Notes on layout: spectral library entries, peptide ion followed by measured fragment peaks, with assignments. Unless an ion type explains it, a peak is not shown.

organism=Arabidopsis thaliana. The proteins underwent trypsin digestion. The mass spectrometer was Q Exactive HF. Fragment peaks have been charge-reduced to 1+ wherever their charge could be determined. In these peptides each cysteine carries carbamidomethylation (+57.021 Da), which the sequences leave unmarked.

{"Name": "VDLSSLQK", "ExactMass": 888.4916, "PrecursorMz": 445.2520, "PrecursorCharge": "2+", "ms2": [
  {"mz": 72.08, "intensity": 100, "label": "imm V"},
  {"mz": 84.05, "intensity": 7, "label": "imm Q-NH3"},
  {"mz": 84.08, "intensity": 19, "label": "imm K-NH3"},
  {"mz": 86.10, "intensity": 91, "label": "imm L/I"},
  {"mz": 129.10, "intensity": 30, "label": "y1-H2O+"},
  {"mz": 130.09, "intensity": 21, "label": "y1-NH3+"},
  {"mz": 147.11, "intensity": 39, "label": "y1+"},
  {"mz": 187.11, "intensity": 50, "label": "a2+"},
  {"mz": 215.10, "intensity": 53, "label": "b2+"},
  {"mz": 275.17, "intensity": 8, "label": "y2+"},
  {"mz": 475.29, "intensity": 7, "label": "y4+"},
  {"mz": 562.32, "intensity": 24, "label": "y5+"},
  {"mz": 675.40, "intensity": 28, "label": "y6+"},
  {"mz": 790.43, "intensity": 21, "label": "y7+"}
]}
Assignment confidence: very high, 98%

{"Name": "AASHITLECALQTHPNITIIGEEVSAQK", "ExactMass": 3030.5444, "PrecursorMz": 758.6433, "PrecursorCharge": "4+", "ms2": [
  {"mz": 258.14, "intensity": 3, "label": "y2-NH3+"},
  {"mz": 275.17, "intensity": 5, "label": "y2+"},
  {"mz": 316.11, "intensity": 4, "label": "int(GEE)"},
  {"mz": 325.19, "intensity": 3, "label": "int(PNI)"},
  {"mz": 344.18, "intensity": 27, "label": "int(TLE)"},
  {"mz": 346.21, "intensity": 7, "label": "y3+"},
  {"mz": 367.17, "intensity": 8, "label": "b4+"},
  {"mz": 433.24, "intensity": 21, "label": "y4+"},
  {"mz": 532.31, "intensity": 15, "label": "y5+"},
  {"mz": 581.30, "intensity": 6, "label": "b6+"},
  {"mz": 661.35, "intensity": 17, "label": "y6+"},
  {"mz": 676.38, "intensity": 4, "label": "b7-H2O+"},
  {"mz": 694.39, "intensity": 7, "label": "b7+"},
  {"mz": 790.39, "intensity": 19, "label": "y7+"},
  {"mz": 823.43, "intensity": 11, "label": "b8+"},
  {"mz": 830.39, "intensity": 3, "label": "y8-NH3+"},
  {"mz": 847.42, "intensity": 90, "label": "y8+"},
  {"mz": 872.92, "intensity": 10, "label": "b16++"},
  {"mz": 960.50, "intensity": 31, "label": "y9+"},
  {"mz": 962.49, "intensity": 4, "label": "b27+++"},
  {"mz": 983.46, "intensity": 7, "label": "b9+"},
  {"mz": 989.53, "intensity": 3, "label": "y18++"},
  {"mz": 1054.50, "intensity": 18, "label": "b10+"},
  {"mz": 1073.58, "intensity": 5, "label": "y10+"},
  {"mz": 1167.59, "intensity": 3, "label": "b11+"},
  {"mz": 1533.75, "intensity": 7, "label": "b14+"},
  {"mz": 1829.93, "intensity": 9, "label": "a17+"},
  {"mz": 1857.92, "intensity": 29, "label": "b17+"},
  {"mz": 1940.96, "intensity": 100, "label": "b18-H2O+"},
  {"mz": 1958.97, "intensity": 70, "label": "b18+"},
  {"mz": 2044.07, "intensity": 8, "label": "a19+"},
  {"mz": 2054.05, "intensity": 49, "label": "b19-H2O+"},
  {"mz": 2072.05, "intensity": 49, "label": "b19+"},
  {"mz": 2185.14, "intensity": 9, "label": "b20+"}
]}
Assignment confidence: very high, 99%

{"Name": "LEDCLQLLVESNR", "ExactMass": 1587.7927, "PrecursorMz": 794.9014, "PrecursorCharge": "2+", "ms2": [
  {"mz": 175.12, "intensity": 11, "label": "y1+"},
  {"mz": 215.14, "intensity": 32, "label": "a2+"},
  {"mz": 242.15, "intensity": 6, "label": "int(LQ)"},
  {"mz": 243.13, "intensity": 28, "label": "b2+"},
  {"mz": 246.13, "intensity": 7, "label": "int(CL-CO)"},
  {"mz": 248.07, "intensity": 5, "label": "int(DC-CO)"},
  {"mz": 274.12, "intensity": 8, "label": "int(CL)"},
  {"mz": 276.06, "intensity": 18, "label": "int(DC)"},
  {"mz": 289.16, "intensity": 6, "label": "y2+"},
  {"mz": 355.23, "intensity": 5, "label": "int(LQL)"},
  {"mz": 358.16, "intensity": 24, "label": "b3+"},
  {"mz": 376.19, "intensity": 33, "label": "y3+"},
  {"mz": 387.10, "intensity": 8, "label": "int(EDC-H2O)"},
  {"mz": 402.18, "intensity": 8, "label": "int(CLQ)"},
  {"mz": 405.11, "intensity": 8, "label": "int(EDC)"},
  {"mz": 490.20, "intensity": 9, "label": "a4+"},
  {"mz": 500.18, "intensity": 5, "label": "b4-H2O+"},
  {"mz": 505.24, "intensity": 66, "label": "y4+"},
  {"mz": 517.21, "intensity": 7, "label": "int(DCLQ)"},
  {"mz": 518.19, "intensity": 20, "label": "b4+"},
  {"mz": 603.28, "intensity": 10, "label": "a5+"},
  {"mz": 604.30, "intensity": 73, "label": "y5+"},
  {"mz": 613.27, "intensity": 4, "label": "b5-H2O+"},
  {"mz": 631.28, "intensity": 14, "label": "b5+"},
  {"mz": 717.39, "intensity": 94, "label": "y6+"},
  {"mz": 741.32, "intensity": 5, "label": "b6-H2O+"},
  {"mz": 742.31, "intensity": 4, "label": "b6-NH3+"},
  {"mz": 759.33, "intensity": 13, "label": "b6+"},
  {"mz": 830.47, "intensity": 88, "label": "y7+"},
  {"mz": 872.42, "intensity": 11, "label": "b7+"},
  {"mz": 941.50, "intensity": 16, "label": "y8-NH3+"},
  {"mz": 958.53, "intensity": 100, "label": "y8+"},
  {"mz": 1071.62, "intensity": 39, "label": "y9+"},
  {"mz": 1231.65, "intensity": 17, "label": "y10+"},
  {"mz": 1346.67, "intensity": 49, "label": "y11+"},
  {"mz": 1475.71, "intensity": 4, "label": "y12+"}
]}
Assignment confidence: very high, 99%